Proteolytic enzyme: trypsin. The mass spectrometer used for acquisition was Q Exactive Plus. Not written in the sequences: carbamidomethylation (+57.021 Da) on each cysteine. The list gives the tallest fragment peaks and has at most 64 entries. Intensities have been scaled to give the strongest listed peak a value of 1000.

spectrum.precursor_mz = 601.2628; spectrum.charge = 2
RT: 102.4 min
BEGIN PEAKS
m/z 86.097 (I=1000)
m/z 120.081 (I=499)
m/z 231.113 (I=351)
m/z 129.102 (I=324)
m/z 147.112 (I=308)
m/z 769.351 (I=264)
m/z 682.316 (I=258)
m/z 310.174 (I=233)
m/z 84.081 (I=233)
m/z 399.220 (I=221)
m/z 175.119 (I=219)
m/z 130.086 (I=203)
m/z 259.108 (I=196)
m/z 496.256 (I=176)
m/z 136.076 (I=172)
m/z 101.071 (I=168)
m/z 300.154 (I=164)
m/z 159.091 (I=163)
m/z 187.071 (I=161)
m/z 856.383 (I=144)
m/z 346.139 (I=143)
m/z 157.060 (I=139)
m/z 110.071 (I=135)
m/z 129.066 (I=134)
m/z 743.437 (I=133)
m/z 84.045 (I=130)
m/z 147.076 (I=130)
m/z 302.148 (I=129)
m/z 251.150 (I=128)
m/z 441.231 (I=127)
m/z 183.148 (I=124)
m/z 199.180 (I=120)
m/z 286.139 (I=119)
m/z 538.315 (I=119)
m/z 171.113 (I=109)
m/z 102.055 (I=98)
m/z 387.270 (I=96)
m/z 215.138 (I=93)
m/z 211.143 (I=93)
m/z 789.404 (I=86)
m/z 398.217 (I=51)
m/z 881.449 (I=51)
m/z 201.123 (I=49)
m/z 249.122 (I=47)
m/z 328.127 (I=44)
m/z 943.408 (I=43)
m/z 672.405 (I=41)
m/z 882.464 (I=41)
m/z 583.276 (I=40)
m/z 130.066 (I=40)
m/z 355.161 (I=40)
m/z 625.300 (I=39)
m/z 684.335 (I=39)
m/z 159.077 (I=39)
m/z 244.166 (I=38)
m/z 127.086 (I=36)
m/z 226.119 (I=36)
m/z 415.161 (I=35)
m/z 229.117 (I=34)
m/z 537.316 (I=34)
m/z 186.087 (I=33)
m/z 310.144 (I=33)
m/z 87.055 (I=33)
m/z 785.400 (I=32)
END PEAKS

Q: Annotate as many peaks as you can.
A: {"y1 +K": 147.11, "y2 +Y": 310.17, "y3 +W": 496.26, "y4 +E": 625.30, "y5 +G": 682.32, "y6 +S": 769.35, "y7 +S": 856.38, "y8 +S": 943.41, "b2 +[-17.0265]-QF": 259.11, "b3 +S": 346.14, "y1-H2O": 129.10, "y1-NH3": 130.09, "b3-H2O": 328.13, "b4-H2O": 415.16, "a1": 84.05, "a2": 231.11, "immonium K-NH3": 84.08, "immonium Q": 101.07, "immonium E": 102.06, "immonium F": 120.08, "immonium Y": 136.08, "immonium W": 159.09}

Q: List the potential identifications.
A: [-17.0265]-QFSSSGEWYK
P(correct): 99%
Also possible: none